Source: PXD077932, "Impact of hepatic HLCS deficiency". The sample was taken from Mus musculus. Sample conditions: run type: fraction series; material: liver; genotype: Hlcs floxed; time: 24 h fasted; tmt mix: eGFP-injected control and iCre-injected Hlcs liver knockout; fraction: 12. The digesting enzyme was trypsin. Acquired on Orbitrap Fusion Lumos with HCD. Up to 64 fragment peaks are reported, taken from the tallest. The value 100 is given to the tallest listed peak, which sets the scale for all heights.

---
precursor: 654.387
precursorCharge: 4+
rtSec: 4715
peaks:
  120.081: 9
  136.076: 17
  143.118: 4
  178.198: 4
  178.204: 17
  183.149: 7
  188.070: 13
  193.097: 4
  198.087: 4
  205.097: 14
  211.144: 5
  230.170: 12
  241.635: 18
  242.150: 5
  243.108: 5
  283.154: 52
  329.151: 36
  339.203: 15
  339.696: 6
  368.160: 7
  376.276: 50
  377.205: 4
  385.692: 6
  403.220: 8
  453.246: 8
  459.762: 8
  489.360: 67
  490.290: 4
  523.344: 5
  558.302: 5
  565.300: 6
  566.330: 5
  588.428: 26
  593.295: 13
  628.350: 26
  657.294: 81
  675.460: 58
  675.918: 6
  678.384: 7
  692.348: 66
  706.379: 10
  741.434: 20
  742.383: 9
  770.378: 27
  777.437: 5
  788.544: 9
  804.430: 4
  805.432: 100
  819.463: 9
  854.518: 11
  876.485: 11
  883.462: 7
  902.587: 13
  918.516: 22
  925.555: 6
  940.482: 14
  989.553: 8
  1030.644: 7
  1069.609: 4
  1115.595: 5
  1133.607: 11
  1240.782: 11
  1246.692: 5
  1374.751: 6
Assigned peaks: y1+ = 376.276, y2+ = 489.360, y3+ = 588.428, y4+ = 675.460, y5+ = 788.544, y6+ = 902.587, y7+ = 1030.644, y9+ = 1240.782, b1+ = 377.205, b2+ = 490.290, b4+ = 692.348, b5+ = 805.432, b6+ = 918.516, b7+ = 989.553, b9+ = 1133.607, b10+ = 1246.692, b11+ = 1374.751, y10-H2O++ = 675.918, b4-CH4SO+ = 628.350, b5-CH4SO+ = 741.434, b6-CH4SO+ = 854.518, b7-CH4SO+ = 925.555, b9-CH4SO+ = 1069.609, b9-H2O+ = 1115.595, a5+ = 777.437, int(PL-CO) = 183.149, int(PL) = 211.144, int(IQ) = 242.150, int(QN) = 243.108, int(IQP) = 339.203, int(PLQN) = 453.246, int(PLQNL) = 566.330, intact tag = 230.170
Top hit: (tmt)-M(ox)ISDLIASGIQPLQNLSVLK(tmt) [99%]
Modified residues: a TMT 6/10/11-plex tag on the N-terminus, oxidation on M1 and a TMT 6/10/11-plex tag on K20
Share of listed intensity explained: 58%
Bond coverage: 16 of 19
Observed mass: 2613.519 Da
Order not fixed by the main ion series: S3-D4, S8-G9, P12-L13